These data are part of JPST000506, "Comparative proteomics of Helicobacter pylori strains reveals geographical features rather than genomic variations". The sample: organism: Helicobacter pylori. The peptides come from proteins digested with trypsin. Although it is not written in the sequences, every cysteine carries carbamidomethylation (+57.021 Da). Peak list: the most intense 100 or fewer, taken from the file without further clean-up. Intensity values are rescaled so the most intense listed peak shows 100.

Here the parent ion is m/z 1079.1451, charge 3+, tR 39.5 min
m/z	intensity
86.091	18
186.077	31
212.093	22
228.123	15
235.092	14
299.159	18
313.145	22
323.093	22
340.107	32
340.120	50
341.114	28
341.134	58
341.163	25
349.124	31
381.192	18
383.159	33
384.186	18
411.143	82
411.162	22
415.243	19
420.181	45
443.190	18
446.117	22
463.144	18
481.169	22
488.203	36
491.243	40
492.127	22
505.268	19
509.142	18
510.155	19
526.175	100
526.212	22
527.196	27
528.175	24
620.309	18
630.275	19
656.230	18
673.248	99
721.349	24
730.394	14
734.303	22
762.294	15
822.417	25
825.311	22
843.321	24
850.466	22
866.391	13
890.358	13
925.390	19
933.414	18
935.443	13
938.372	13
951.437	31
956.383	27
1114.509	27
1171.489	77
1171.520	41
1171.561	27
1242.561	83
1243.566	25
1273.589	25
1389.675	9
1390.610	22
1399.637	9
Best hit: [-17.0265]-QNNADFSAILNAYVPNEFVGYETTECSAK, fairly confident, 90%
Modified residues: cyclisation to pyroglutamate on the N-terminus
Chemical formula: C142H207N35O50S
Calculated mass: 3234.4452 Da
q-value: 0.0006
Protein match: Alanine--tRNA ligase (alaS, A0A496H295)
Neutral mass: 3234.413 Da
Stretches of unproven order: Q1-N3, S7-N11, Y13-V14, P15-Y21, E22-K29
Assignments: b3-NH3 323.093; b3 340.120; b4 411.162; b5 526.175; b6-NH3 656.230; b6 673.248; y15²⁺ 866.391; y8 925.390; b11 1171.520; b12 1242.561; b12 iso1 1243.566; y23-NH3²⁺ 1273.589